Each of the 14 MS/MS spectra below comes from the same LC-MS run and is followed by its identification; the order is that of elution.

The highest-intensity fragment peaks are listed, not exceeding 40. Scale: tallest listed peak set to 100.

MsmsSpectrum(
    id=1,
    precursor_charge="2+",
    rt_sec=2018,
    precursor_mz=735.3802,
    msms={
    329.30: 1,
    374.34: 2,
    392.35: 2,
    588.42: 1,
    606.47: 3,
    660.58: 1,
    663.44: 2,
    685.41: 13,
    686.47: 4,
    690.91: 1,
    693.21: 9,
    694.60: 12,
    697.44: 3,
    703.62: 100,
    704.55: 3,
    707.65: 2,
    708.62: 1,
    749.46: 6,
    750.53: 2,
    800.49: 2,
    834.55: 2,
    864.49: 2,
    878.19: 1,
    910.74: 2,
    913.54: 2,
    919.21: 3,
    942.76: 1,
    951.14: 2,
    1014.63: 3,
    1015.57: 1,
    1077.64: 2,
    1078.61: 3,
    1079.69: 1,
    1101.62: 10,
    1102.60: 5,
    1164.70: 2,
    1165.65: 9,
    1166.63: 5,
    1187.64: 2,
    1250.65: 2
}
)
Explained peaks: y6 at 749.46, y7 +D at 864.49, y9 +TL at 1078.61, b1 +(+304.21)-S at 392.35, b3 +TL at 606.47, b5 +DI at 834.55, b7 +NE at 1077.64, b4-H2O at 703.62, b4-H2O+i at 704.55, y6+i at 750.53, y9+i at 1079.69
Hits:
  (+304.21)-STLDINEM(+15.99)AR (confidence 99%)
Calculated monoisotopic mass: 1468.7498 Da | Precursor mass error: -2.7 ppm | Measured neutral mass: 1468.746 Da

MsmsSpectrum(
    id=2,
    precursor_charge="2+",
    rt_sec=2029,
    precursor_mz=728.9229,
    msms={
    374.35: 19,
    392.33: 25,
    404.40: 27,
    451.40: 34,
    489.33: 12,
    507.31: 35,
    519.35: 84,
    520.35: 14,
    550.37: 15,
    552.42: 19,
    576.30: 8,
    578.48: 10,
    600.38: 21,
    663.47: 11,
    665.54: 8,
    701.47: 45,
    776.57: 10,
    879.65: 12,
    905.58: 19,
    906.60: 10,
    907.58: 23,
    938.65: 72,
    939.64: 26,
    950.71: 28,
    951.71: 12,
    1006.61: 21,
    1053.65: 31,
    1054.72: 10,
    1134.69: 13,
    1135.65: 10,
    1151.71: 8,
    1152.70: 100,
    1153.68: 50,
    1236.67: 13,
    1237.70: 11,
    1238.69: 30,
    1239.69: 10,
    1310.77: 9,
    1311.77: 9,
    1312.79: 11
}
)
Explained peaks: y1 +K(+304.21) at 451.40, y5 at 879.65, y6 +A at 950.71, b1 +(+304.21)-S at 392.33, b2 +D at 507.31, b3 +A at 578.48, b4 +S at 665.54, b6 +LE at 907.58, b7 +V at 1006.61, b2-H2O at 489.33, a3 or y2 at 550.37, y6+i at 951.71
Hits:
  (+304.21)-SDASLEVK(+304.21) (confidence 98%)
Calculated monoisotopic mass: 1455.8394 Da | Precursor mass error: -5.6 ppm | Source protein: MAP7 domain-containing protein 2 (Map7d2, D4A4L4) | Measured neutral mass: 1455.831 Da

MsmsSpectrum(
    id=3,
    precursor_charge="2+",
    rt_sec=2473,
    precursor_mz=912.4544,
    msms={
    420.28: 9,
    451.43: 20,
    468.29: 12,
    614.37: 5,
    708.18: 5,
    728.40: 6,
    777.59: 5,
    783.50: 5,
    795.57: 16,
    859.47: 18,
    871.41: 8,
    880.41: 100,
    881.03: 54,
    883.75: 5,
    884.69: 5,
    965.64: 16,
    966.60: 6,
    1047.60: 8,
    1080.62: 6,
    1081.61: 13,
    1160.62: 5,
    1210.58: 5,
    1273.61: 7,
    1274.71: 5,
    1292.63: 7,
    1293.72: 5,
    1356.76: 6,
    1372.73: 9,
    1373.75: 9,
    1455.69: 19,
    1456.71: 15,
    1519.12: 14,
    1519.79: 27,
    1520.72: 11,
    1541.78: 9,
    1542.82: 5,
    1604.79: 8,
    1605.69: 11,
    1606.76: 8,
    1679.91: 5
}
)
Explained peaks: y1 +K(+304.21) at 451.43, y2 +Y at 614.37, y3 +Y at 777.59, y5 +ST at 965.64, y6 +D at 1080.62, y8 +M(+15.99)E at 1356.76, b1 +(+304.21)-Y at 468.29, b4 +M(+15.99)ED at 859.47, b6 +ST at 1047.60, b7 +Y at 1210.58, y5+i at 966.60
Hits:
  (+304.21)-YM(+15.99)EDSTYYK(+304.21) (confidence 99%)
Calculated monoisotopic mass: 1822.8909 Da | Precursor mass error: +1.8 ppm | Source protein: Focal adhesion kinase 1 (Ptk2, O35346) | Measured neutral mass: 1822.894 Da

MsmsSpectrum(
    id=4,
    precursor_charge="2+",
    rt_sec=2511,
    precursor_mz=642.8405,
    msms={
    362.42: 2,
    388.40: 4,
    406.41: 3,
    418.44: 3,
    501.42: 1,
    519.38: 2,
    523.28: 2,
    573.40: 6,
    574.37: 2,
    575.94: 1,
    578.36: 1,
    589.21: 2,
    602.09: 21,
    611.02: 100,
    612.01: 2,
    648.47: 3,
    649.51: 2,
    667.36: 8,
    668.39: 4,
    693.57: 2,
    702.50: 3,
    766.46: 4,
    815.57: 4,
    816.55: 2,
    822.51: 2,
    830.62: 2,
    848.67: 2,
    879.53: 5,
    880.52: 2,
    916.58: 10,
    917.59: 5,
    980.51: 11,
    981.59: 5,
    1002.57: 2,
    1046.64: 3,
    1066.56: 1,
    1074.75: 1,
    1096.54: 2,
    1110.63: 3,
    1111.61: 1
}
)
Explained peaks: y6 at 766.46, y7 +I at 879.53, b1 +(+304.21)-T at 406.41, b2 +I at 519.38, b3 +E at 648.47, b7 at 1110.63, b5-H2O at 830.62, y7+i at 880.52, b7+i at 1111.61
Hits:
  (+304.21)-TIESLM(+15.99)DR (confidence 85%)
Calculated monoisotopic mass: 1283.6698 Da | Precursor mass error: -2.6 ppm | Source protein: Small ribosomal subunit protein bS6m (Mrps6, F1M6D0) | Measured neutral mass: 1283.666 Da

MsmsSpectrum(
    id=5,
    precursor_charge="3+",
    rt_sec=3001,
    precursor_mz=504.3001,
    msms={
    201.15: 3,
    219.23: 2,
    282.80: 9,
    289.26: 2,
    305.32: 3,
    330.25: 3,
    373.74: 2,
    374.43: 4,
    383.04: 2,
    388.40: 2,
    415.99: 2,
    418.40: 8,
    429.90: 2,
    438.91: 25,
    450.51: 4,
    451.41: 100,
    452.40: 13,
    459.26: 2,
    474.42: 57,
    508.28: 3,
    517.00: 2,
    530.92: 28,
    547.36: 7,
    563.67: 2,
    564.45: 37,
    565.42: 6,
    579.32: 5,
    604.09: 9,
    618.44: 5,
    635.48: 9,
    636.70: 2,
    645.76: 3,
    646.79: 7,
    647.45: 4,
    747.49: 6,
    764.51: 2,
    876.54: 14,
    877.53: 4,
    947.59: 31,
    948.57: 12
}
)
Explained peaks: y1 +K(+304.21) at 451.41, y2 +I at 564.45, y2^2 at 282.80, y3 +A at 635.48, y4 +E at 764.51, b1 +(+304.21)-I at 418.40, b3 +EA at 618.44, b4 +E at 747.49, b5 +E at 876.54, b5^2 at 438.91, b6 +A at 947.59, b6^2 at 474.42, b7^2 +I at 530.92, y1+i at 452.40, y2+i at 565.42, b5+i at 877.53, b6+i at 948.57
Hits:
  (+304.21)-IEAEEAIK(+304.21) (confidence 99%)
Calculated monoisotopic mass: 1509.8864 Da | Precursor mass error: -5.2 ppm | Measured neutral mass: 1509.878 Da

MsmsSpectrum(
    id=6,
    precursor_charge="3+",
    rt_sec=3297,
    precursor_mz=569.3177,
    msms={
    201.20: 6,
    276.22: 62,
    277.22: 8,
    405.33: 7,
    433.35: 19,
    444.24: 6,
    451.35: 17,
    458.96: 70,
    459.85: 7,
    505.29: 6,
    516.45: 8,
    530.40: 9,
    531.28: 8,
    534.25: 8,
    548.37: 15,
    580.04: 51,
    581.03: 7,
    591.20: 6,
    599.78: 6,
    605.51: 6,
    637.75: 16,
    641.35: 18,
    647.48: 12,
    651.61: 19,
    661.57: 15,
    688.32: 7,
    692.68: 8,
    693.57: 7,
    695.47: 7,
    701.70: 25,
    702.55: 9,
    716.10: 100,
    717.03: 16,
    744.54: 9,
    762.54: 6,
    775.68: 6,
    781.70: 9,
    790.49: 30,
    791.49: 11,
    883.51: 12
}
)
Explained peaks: y2 +TR at 276.22, y4 +EE at 534.25, y5 +L at 647.48, y7^2 +LR at 458.96, y9^2 +LE at 580.04, y10^2 +D at 637.75, b1 +(+304.21)-Q at 433.35, b2 +D at 548.37, b3 +L at 661.57, b4 +E at 790.49, b8^2 at 651.61, b9^2 +E at 716.10, a4 at 762.54, b6^2 or b2-H2O at 530.40, b4+i at 791.49
Hits:
  (+304.21)-QDLELRLEETR (confidence 99%)
Calculated monoisotopic mass: 1704.9313 Da | Precursor mass error: -0.0 ppm | Source protein: GRIP and coiled-coil domain-containing protein 1 (Gcc1, A6IEA5) | Measured neutral mass: 1704.931 Da

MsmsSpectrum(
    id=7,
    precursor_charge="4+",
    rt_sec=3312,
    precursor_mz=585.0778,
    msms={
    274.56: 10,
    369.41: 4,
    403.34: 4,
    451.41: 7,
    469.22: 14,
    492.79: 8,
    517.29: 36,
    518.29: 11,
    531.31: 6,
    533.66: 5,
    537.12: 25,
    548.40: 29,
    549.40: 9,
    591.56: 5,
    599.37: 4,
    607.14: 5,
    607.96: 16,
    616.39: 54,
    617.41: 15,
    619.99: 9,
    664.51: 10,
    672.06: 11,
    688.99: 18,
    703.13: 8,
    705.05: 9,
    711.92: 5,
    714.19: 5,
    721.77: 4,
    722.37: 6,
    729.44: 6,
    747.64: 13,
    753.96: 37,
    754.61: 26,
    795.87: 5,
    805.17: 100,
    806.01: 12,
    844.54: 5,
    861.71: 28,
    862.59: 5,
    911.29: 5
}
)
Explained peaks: y3 +EVR at 403.34, y4 +N at 517.29, y5 +V at 616.39, y6 +I at 729.44, y7 +D at 844.54, b1^2 +(+304.21)-K(+304.21) at 369.41, b3^2 +SI at 469.22, b5^2 +ED at 591.56, b6^2 +G at 619.99, b8^2 +PS at 711.92, b9^2 +A at 747.64, b10^2 +D at 805.17, b11^2 +I at 861.71, b12^2 +V at 911.29, y5-NH3 at 599.37, y9-H2O^2 at 492.79, b8-H2O^2 at 703.13, y4+i at 518.29, y5+i at 617.41
Hits:
  (+304.21)-K(+304.21)SIEDGPSADIVNEVR (confidence 99%)
Calculated monoisotopic mass: 2336.2797 Da | Precursor mass error: +1.0 ppm | Measured neutral mass: 2336.282 Da

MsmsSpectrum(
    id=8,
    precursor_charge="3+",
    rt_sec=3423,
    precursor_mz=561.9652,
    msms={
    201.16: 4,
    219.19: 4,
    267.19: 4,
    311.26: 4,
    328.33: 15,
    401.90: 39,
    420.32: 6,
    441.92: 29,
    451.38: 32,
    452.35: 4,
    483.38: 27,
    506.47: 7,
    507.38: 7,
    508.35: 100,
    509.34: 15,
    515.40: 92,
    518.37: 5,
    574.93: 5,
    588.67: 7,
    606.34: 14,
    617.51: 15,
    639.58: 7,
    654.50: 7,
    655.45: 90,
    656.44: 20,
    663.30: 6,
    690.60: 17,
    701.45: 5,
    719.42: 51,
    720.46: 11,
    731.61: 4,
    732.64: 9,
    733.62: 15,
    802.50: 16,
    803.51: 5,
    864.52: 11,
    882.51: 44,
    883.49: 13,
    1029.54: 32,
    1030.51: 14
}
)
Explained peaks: y1 +K(+304.21) at 451.38, y2 +G at 508.35, y3 +F at 655.45, y3^2 at 328.33, y4 +M(+15.99) at 802.50, y4^2 at 401.90, y5^2 +Y at 483.38, b1 +(+304.21)-D at 420.32, b3 +GE at 606.34, b4 +L at 719.42, b5 +Y at 882.51, b5^2 at 441.92, b6 +M(+15.99) at 1029.54, b6^2 at 515.40, b8^2 +FG at 617.51, b4-H2O at 701.45, b5-H2O at 864.52, b6-H2O^2 at 506.47, y1+i at 452.35, y2+i at 509.34, y3+i at 656.44, b4+i at 720.46, y4+i at 803.51, b5+i at 883.49, b6+i at 1030.51
Hits:
  (+304.21)-DGELYM(+15.99)FGK(+304.21) (confidence 99%)
Calculated monoisotopic mass: 1682.8799 Da | Precursor mass error: -3.6 ppm | Measured neutral mass: 1682.874 Da

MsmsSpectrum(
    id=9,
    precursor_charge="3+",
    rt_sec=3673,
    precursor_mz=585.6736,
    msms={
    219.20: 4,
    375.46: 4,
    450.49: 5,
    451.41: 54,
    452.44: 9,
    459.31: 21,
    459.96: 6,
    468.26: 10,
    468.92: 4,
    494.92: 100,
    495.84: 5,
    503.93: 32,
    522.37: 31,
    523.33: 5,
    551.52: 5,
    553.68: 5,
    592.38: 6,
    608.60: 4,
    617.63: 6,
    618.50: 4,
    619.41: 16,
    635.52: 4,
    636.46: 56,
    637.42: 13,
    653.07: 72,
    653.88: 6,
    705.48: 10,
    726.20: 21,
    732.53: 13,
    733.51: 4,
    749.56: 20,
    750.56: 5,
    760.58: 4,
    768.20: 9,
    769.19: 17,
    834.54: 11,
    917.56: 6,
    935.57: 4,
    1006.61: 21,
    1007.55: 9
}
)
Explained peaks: y1 +K(+304.21) at 451.41, y2 +A at 522.37, y3 +N at 636.46, y4 +L at 749.56, y4^2 at 375.46, b3 +(+304.21)-DTA at 592.38, b4 +L at 705.48, b5 +E at 834.54, b6 +T at 935.57, b6^2 at 468.26, b7 +A at 1006.61, b7^2 at 503.93, b9^2 +LN at 617.63, b10^2 +A at 653.07, y3-NH3 at 619.41, y4-NH3 at 732.53, b6-H2O at 917.56, b6-H2O^2 at 459.31, b7-H2O^2 at 494.92, b8-H2O^2 at 551.52, y1+i at 452.44, y2+i at 523.33, y3+i at 637.42, y4-NH3+i at 733.51, y4+i at 750.56, b7+i at 1007.55
Hits:
  (+304.21)-DTALETALNAK(+304.21) (confidence 99%)
Calculated monoisotopic mass: 1754.0035 Da | Precursor mass error: -2.6 ppm | Source protein: SWI/SNF-related matrix-associated actin-dependent regulator of chromatin subfamily A member 4 (Smarca4, Q8K1P7) | Measured neutral mass: 1753.999 Da

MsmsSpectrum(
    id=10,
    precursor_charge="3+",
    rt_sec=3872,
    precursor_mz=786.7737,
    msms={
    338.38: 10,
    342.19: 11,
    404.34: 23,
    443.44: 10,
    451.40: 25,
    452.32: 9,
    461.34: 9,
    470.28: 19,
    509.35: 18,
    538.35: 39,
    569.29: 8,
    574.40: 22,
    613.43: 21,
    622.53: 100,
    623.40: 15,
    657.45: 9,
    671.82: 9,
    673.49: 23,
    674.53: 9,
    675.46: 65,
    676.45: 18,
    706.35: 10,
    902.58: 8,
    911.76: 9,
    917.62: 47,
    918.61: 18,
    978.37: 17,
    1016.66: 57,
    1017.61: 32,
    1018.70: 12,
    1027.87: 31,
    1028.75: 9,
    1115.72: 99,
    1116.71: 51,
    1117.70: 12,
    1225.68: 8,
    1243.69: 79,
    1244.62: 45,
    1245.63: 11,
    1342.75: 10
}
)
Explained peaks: y1 +K(+304.21) at 451.40, y2 +S at 538.35, y3 +H at 675.46, y3^2 at 338.38, y5 +QV at 902.58, y6 +D at 1017.61, y8 +PE at 1243.69, y8^2 at 622.53, y9 +V at 1342.75, y15^2 at 978.37, b1 +(+304.21)-V at 404.34, b2 +G at 461.34, b3 +L at 574.40, b4 +V at 673.49, b6 +DE at 917.62, b7 +V at 1016.66, b8 +V at 1115.72, y3-H2O at 657.45, y8-H2O at 1225.68, y8-H2O^2 at 613.43, b2-H2O at 443.44, y9^2 or b10^2 at 671.82, y1+i at 452.32, b4+i at 674.53, y3+i at 676.45, b6+i at 918.61, y6+i at 1018.70, b8+i at 1116.71, y8+i at 1244.62
Hits:
  (+304.21)-VGLVDEVVPEDQVHSK(+304.21) (confidence 99%)
Calculated monoisotopic mass: 2357.3052 Da | Precursor mass error: -2.5 ppm | Source protein: Enoyl-CoA delta isomerase 1, mitochondrial (Eci1, P23965) | Measured neutral mass: 2357.299 Da

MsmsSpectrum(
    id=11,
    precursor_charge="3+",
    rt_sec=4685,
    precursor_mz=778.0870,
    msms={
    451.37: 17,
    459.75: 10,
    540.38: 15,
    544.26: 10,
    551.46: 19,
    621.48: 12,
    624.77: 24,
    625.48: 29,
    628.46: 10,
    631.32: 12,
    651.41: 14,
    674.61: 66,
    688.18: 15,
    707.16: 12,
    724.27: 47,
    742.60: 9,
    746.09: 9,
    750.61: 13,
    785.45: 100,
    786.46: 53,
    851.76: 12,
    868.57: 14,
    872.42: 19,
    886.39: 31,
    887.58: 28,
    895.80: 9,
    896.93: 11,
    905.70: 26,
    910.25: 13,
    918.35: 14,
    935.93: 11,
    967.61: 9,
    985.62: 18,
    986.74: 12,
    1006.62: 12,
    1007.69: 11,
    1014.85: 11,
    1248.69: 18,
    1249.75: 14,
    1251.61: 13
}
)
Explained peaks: y6 at 544.26, y7 +S at 631.32, y8 +G at 688.18, y9 +P at 785.45, y10 +T at 886.39, y11 +V at 985.62, b5 at 905.70, b6 +T at 1006.62, b8 +IE at 1248.69, b9^2 +V at 674.61, b10^2 +V at 724.27, b13^2 +TPG at 851.76, y9+i at 786.46, y11+i at 986.74, b8+i at 1249.75
Hits:
  (+304.21)-LLC(+57.02)DVTIEVVTPGSGPGTGR (confidence 90%)
Calculated monoisotopic mass: 2331.2411 Da | Precursor mass error: -0.8 ppm | Measured neutral mass: 2331.239 Da

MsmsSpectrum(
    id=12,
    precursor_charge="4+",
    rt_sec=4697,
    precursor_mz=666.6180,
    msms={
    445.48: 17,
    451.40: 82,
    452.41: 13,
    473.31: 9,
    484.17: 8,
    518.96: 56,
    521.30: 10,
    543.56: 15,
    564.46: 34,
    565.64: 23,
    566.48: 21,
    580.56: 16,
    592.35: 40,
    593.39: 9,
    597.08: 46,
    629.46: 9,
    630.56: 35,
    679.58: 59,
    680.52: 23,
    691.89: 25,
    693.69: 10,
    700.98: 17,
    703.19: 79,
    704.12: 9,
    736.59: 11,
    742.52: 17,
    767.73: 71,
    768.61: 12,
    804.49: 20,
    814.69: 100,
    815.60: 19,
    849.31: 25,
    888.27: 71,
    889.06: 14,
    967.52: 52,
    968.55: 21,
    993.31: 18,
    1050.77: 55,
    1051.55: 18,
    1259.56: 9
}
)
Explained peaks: y1 +K(+304.21) at 451.40, y2 +L at 564.46, y3 +D at 679.58, y5^2 +PI at 445.48, y6^2 +F at 518.96, y7^2 +R at 597.08, y9^2 +VI at 703.19, y10^2 +E at 767.73, y11^2 +Y at 849.31, b2 +(+304.21)-SE at 521.30, b3 +A at 592.35, b5 +PD at 804.49, b6 +Y at 967.52, b8 +YE at 1259.56, b8^2 at 630.56, b10^2 +VI at 736.59, b11^2 +R at 814.69, b12^2 +F at 888.27, b14^2 +PI at 993.31, b15^2 +D at 1050.77, y1+i at 452.41, b3+i at 593.39, y3+i at 680.52, b6+i at 968.55
Hits:
  (+304.21)-SEAPDYYEVIRFPIDLK(+304.21) (confidence 99%)
Calculated monoisotopic mass: 2662.4468 Da | Precursor mass error: -1.5 ppm | Source protein: Histone acetyltransferase (Kat2a, D4ACX5) | Measured neutral mass: 2662.443 Da

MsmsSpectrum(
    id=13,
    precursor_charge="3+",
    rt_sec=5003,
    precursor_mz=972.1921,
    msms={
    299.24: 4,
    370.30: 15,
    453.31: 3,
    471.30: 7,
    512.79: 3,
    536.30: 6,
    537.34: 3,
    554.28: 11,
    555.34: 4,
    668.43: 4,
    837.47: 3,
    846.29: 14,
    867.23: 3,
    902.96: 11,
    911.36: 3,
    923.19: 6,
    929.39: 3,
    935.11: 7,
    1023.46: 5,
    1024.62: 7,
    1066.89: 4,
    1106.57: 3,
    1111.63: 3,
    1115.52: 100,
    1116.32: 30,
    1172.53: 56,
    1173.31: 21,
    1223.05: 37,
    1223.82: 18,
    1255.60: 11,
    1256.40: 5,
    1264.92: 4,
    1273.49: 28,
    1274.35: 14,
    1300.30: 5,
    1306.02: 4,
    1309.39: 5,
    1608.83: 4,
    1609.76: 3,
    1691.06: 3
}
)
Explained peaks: y6 at 1024.62, y6^2 at 512.79, y12 at 1691.06, y12^2 at 846.29, y13^2 +L at 902.96, y15^2 +QL at 1023.46, y16^2 +S at 1066.89, y17^2 +P at 1115.52, y18^2 +N at 1172.53, y19^2 +T at 1223.05, y20^2 +T at 1273.49, b3 +(+42.01)-AAN at 299.24, b4 +A at 370.30, b5 +T at 471.30, b11 at 1111.63, b5-H2O at 453.31, b6-H2O at 554.28, b7-H2O at 668.43
Hits:
  (+42.01)-AANATTNPSQLLPLELVDK(+304.21)C(+57.02)IGSR (confidence 90%)
Calculated monoisotopic mass: 2913.5537 Da | Precursor mass error: +0.3 ppm | Measured neutral mass: 2913.554 Da

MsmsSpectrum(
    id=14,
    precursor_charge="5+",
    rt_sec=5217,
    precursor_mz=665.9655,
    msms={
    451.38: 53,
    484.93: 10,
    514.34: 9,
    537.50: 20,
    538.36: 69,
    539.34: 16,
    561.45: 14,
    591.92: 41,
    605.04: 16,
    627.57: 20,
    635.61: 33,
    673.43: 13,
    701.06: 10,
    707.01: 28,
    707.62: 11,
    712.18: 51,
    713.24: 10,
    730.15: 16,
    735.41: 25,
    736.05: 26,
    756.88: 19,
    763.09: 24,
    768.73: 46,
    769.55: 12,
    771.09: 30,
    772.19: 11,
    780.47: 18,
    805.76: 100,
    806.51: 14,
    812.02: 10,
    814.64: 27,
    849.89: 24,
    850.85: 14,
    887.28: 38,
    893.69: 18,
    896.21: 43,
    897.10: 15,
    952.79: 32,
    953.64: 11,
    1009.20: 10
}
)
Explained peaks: y1 +K(+304.21) at 451.38, y2 +S at 538.36, y4 +LE at 780.47, y7^2 +VEL at 561.45, y8^2 +S at 605.04, y10^2 +IT at 712.18, y11^2 +L at 768.73, y12^2 +Y at 849.89, b9^2 at 627.57, b11^2 +SE at 735.41, b12^2 +A at 771.09, b13^2 +S at 814.64, b14^2 +Y at 896.21, b15^2 +L at 952.79, b16^2 +I at 1009.20, y5 or y13^2 at 893.69, y2+i at 539.34
Hits:
  (+304.21)-EAVVHGLNESEASYLITSVELLESK(+304.21) (confidence 99%)
Calculated monoisotopic mass: 3324.7914 Da | Precursor mass error: -0.1 ppm | Source protein: Long-chain-fatty-acid--CoA ligase 4 (Acsl4, O35547) | Measured neutral mass: 3324.791 Da

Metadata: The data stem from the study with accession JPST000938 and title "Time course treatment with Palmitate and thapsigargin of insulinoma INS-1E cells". The sample was sourced from Rattus rattus. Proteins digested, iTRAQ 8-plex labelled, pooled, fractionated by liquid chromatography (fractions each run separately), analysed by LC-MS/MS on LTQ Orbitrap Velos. Sample conditions: material: INS-1E insulinoma cells; strain: INS-1E. Proteins were digested with trypsin. Spectra were acquired by CID fragmentation; the instrument was LTQ Orbitrap Velos. MS2 resolution: low (0.5 m/z tolerance).